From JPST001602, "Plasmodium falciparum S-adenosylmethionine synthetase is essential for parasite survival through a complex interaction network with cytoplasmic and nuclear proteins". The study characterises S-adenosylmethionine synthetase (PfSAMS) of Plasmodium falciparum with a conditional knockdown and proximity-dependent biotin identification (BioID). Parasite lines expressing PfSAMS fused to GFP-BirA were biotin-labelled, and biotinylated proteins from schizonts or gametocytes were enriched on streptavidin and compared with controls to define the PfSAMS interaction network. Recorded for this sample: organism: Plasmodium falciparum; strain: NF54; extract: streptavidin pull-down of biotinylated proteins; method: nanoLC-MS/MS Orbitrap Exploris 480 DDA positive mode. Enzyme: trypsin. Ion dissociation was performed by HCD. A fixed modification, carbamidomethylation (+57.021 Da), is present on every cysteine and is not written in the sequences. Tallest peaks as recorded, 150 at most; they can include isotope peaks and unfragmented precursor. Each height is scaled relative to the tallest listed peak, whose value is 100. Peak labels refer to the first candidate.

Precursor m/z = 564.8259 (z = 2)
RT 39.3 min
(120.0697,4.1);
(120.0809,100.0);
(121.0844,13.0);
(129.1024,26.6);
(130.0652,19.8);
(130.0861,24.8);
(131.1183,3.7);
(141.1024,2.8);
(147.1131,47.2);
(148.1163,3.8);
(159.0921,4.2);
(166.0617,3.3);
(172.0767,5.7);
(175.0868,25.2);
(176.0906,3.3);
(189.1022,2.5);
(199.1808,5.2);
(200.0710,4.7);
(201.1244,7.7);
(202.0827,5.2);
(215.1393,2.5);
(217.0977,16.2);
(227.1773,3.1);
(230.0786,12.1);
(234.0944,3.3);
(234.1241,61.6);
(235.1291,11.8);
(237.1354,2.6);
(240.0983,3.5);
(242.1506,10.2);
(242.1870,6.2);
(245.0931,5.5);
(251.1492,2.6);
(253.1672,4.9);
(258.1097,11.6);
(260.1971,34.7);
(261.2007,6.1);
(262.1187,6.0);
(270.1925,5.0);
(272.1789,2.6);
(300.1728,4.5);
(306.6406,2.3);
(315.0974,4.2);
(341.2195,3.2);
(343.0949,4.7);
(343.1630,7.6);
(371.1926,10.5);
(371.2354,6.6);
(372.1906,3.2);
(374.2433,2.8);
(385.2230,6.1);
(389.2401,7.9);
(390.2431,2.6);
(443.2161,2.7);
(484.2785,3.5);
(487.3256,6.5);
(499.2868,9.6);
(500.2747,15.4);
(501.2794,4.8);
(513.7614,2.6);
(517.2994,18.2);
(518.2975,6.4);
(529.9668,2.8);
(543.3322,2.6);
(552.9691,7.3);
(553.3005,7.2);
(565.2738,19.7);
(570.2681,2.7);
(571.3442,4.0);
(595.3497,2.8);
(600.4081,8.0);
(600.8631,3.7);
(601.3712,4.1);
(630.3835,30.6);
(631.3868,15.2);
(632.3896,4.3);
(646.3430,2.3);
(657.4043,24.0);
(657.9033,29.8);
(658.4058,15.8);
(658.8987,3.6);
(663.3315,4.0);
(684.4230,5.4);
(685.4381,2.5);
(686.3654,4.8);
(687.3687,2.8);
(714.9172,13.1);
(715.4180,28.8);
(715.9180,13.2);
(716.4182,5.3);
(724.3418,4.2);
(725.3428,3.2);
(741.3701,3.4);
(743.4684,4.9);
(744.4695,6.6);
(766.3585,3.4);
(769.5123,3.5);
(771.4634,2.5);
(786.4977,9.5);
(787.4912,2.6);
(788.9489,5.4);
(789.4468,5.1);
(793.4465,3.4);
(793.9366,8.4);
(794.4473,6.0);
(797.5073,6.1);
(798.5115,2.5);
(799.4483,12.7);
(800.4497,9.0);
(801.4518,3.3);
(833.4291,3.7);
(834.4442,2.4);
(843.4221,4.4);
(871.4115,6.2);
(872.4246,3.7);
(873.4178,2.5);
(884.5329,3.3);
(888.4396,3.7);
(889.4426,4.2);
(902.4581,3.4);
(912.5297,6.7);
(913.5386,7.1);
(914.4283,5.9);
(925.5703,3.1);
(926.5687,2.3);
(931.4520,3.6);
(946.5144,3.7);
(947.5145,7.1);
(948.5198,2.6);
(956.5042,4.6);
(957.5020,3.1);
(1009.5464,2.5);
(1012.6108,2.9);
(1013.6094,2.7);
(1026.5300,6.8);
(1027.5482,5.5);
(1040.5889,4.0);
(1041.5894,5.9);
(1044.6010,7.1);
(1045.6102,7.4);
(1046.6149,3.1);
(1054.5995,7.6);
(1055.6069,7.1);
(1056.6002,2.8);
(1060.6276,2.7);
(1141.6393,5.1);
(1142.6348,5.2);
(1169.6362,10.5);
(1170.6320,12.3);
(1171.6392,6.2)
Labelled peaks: 147.1131 is y1 | 260.1971 is y2 | 374.2433 is y3 | 487.3256 is y4 | 600.4081 is y5 | 786.4977 is y6 | 230.0786 is b2 | 343.1630 is b3 | 129.1024 is y1-H2O | 130.0861 is y1-NH3 | 242.1870 is y2-H2O | 499.2868 is y8-NH3++ | 202.0827 is a2 | 159.0921 is immonium W | 148.1163 is y1 13C | 261.2007 is y2 13C
ID: NDLWILNIK, almost certain, 99%
Formula: C53H85N13O14 | Precursor mass error: +3.0 ppm | Bonds covered: 7 of 8 | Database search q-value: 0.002 | Precursor neutral mass: 1127.637 Da
Another precursor seems to contribute: NFDLRPGFIIQELK [z=3] - 262.1187 is b2 | 389.2401 is y3 | 517.2994 is y4 | 630.3835 is y5 | 743.4684 is y6